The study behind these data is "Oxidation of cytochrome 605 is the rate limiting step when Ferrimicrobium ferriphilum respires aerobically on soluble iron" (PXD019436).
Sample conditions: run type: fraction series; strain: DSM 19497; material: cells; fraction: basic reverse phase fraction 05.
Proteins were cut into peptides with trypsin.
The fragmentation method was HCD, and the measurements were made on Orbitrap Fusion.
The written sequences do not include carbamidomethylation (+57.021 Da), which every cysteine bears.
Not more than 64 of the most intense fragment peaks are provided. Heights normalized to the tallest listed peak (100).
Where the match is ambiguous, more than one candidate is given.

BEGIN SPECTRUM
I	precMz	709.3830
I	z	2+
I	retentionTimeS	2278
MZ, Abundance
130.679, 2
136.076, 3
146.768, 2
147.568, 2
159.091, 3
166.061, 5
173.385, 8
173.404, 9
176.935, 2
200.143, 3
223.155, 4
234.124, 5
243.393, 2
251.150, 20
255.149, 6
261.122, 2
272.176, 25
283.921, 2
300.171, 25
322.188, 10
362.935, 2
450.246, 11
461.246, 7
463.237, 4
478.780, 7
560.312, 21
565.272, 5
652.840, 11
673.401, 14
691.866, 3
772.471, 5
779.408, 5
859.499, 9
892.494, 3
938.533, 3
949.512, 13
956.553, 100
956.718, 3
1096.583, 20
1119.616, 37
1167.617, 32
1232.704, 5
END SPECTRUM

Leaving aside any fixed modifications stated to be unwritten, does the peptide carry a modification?
Yes, record deamidation on N9.

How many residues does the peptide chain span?
Residue count: 13.

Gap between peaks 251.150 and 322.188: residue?
Between the peaks lies a gap of 71.038, matching alanine (A), for which the residue mass is 71.037.

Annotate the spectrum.
y4 450.246
y5 +N(deam) 565.272
y7 +TL 779.408
y8 +I 892.494
y9 +G 949.512
y11 +AF 1167.617
y12(2+) +H 652.840
b2 +LH 251.150
b3 +A 322.188
b11 1096.583
a2 223.155

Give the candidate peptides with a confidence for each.
LHAFGITLN(deam)GAFR
Reliability: 98%
Competing matches: nothing close

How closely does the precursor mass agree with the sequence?
Using the theoretical m/z of 709.3830, one obtains an error of 0.0 ppm.

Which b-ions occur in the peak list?
b2, b3 and b11.

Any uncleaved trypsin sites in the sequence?
No missed cleavages.